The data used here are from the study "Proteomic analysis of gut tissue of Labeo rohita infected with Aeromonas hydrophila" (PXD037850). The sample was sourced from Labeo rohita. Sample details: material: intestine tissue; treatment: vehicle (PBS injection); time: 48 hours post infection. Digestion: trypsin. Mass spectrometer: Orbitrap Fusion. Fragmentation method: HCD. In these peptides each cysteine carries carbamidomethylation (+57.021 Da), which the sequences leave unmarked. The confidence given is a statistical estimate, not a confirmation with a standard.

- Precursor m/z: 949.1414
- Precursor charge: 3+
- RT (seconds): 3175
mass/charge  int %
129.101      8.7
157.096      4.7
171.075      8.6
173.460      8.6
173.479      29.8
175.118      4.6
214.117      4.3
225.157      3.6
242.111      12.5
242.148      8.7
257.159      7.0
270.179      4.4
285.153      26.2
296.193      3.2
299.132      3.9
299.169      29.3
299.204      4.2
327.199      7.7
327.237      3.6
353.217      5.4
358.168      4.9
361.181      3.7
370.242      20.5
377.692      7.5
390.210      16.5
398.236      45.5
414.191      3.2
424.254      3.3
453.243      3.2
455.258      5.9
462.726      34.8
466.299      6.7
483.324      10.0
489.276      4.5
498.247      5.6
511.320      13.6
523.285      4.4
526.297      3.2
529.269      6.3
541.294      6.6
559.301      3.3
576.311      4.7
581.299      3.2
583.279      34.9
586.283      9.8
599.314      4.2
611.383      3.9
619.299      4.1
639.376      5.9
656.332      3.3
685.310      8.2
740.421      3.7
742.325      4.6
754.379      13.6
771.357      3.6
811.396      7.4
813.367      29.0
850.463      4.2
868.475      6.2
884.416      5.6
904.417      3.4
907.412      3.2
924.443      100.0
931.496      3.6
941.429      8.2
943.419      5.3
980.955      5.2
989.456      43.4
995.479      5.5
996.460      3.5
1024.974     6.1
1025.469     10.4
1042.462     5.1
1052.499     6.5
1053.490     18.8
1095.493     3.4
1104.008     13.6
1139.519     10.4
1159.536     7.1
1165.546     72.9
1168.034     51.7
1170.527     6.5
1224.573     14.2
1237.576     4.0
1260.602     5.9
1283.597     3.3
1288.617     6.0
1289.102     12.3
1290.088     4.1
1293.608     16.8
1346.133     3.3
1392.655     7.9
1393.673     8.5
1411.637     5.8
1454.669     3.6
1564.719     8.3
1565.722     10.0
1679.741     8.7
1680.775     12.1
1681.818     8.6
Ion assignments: {"a2": 129.101, "b2": 157.096, "int. P[+15.9949]G": 171.075, "y1": 175.118, "int. GAP[+15.9949]": 242.111, "int. IGA": 242.148, "b3": 270.179, "int. GAP[+15.9949]G": 299.132, "int. P[+15.9949]GK": 299.169, "a4": 299.204, "b4": 327.199, "int. GKDG": 358.168, "y3": 361.181, "a5": 370.242, "y8^2": 377.692, "b5": 398.236, "int. P[+15.9949]GKD": 414.191, "y10^2": 462.726, "a6": 483.324, "y11^2": 498.247, "b6": 511.320, "y5": 529.269, "y13^2": 583.279, "y6": 586.283, "a8": 611.383, "b8": 639.376, "b9": 740.421, "y8": 754.379, "y9": 811.396, "b11-H2O": 850.463, "b11": 868.475, "y20^2": 904.417, "y10-NH3": 907.412, "y10": 924.443, "y22-NH3^2": 980.955, "y22^2": 989.456, "y11": 995.479, "y23^2": 1024.974, "y23^2+i": 1025.469, "y12": 1052.499, "y24^2": 1053.490, "y25-NH3^2": 1095.493, "y25^2": 1104.008, "y26^2": 1139.519, "y27-NH3^2": 1159.536, "y13": 1165.546, "y27^2": 1168.034, "y28^2": 1224.573, "y30^2": 1288.617, "y15": 1293.608, "y16": 1392.655, "y18": 1564.719, "y18+i": 1565.722, "y19": 1679.741}
Candidate: GVIGAIGATGAP[+15.9949]GKDGDVGAP[+15.9949]GAP[+15.9949]GPAGPAGER 75%
Measured neutral mass: 2844.402 Da